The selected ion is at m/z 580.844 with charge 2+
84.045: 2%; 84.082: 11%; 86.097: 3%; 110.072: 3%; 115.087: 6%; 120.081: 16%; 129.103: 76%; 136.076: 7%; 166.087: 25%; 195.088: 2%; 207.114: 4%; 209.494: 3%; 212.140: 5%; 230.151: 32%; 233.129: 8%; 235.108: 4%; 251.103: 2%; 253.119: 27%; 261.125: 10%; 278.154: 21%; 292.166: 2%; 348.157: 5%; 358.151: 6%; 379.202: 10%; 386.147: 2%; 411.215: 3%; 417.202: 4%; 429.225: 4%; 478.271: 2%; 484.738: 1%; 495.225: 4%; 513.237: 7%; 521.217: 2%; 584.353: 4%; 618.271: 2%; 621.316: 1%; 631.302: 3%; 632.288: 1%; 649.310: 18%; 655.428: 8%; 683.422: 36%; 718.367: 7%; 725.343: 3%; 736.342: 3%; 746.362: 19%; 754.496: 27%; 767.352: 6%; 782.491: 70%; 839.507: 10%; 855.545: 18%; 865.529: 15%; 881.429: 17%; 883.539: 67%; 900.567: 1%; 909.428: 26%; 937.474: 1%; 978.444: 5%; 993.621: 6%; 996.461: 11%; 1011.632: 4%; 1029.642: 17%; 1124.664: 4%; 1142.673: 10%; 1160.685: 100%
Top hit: GRILSGVVTKM
Confidence: near certain
Theoretical neutral mass: 1159.6747 Da; Cleavages seen: 5 of 10; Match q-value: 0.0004; Protein match: Small ribosomal subunit protein uS17 (RPS11, P62280); Location: 70-80; Species: Homo sapiens; Measured neutral mass: 1159.673 Da; Stretches of unproven order: G1-G6
Identified fragments:
84.045: 2% [unknown]; 84.082: 11% [immonium K-NH3]; 86.097: 3% [immonium L/I]; 110.072: 3% [unknown]; 115.087: 6% [unknown]; 120.081: 16% [unknown]; 129.103: 76% [unknown]; 136.076: 7% [unknown]; 166.087: 25% [unknown]; 195.088: 2% [unknown]; 207.114: 4% [unknown]; 209.494: 3% [unknown]; 212.140: 5% [unknown]; 230.151: 32% [unknown]; 233.129: 8% [unknown]; 235.108: 4% [unknown]; 251.103: 2% [unknown]; 253.119: 27% [unknown]; 261.125: 10% [y2-NH3]; 278.154: 21% [y2]; 292.166: 2% [unknown]; 348.157: 5% [unknown]; 358.151: 6% [unknown]; 379.202: 10% [y3]; 386.147: 2% [unknown]; 411.215: 3% [unknown]; 417.202: 4% [unknown]; 429.225: 4% [unknown]; 478.271: 2% [y4]; 484.738: 1% [unknown]; 495.225: 4% [unknown]; 513.237: 7% [unknown]; 521.217: 2% [unknown]; 584.353: 4% [b6]; 618.271: 2% [unknown]; 621.316: 1% [unknown]; 631.302: 3% [unknown]; 632.288: 1% [unknown]; 649.310: 18% [unknown]; 655.428: 8% [a7]; 683.422: 36% [b7]; 718.367: 7% [unknown]; 725.343: 3% [unknown]; 736.342: 3% [unknown]; 746.362: 19% [unknown]; 754.496: 27% [a8]; 767.352: 6% [unknown]; 782.491: 70% [b8]; 839.507: 10% [unknown]; 855.545: 18% [a9]; 865.529: 15% [b9-H2O]; 881.429: 17% [unknown]; 883.539: 67% [b9]; 900.567: 1% [unknown]; 909.428: 26% [unknown]; 937.474: 1% [unknown]; 978.444: 5% [unknown]; 993.621: 6% [b10-H2O]; 996.461: 11% [unknown]; 1011.632: 4% [b10]; 1029.642: 17% [unknown]; 1124.664: 4% [unknown]; 1142.673: 10% [unknown]; 1160.685: 100% [parent]
Likely interfering peptide: KYHGYPYSF (2+), giving y1 166.087, y2 253.119, b2 292.166, b3 429.225, y4 513.237, b5 649.310, b6 746.362, b7 909.428, b8 996.461

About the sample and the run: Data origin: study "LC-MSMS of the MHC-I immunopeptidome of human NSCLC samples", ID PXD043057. The sample originates from Homo sapiens. No protease digestion was performed before the peptides were measured. Measurements were performed with orbitrap as the instrument.